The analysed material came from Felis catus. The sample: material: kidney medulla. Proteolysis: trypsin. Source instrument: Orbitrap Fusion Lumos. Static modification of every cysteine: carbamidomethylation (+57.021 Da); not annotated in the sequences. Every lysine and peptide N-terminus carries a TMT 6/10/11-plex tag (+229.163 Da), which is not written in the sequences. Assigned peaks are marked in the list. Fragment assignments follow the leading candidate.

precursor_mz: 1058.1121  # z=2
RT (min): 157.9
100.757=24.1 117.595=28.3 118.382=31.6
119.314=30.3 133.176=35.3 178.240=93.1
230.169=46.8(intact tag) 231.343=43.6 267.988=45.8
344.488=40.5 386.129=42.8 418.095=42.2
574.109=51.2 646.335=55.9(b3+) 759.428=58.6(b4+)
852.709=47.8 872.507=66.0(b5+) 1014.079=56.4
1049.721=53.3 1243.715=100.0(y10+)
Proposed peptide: WTELLPLIQQYQVVR 60%
Measured neutral mass: 2114.210 Da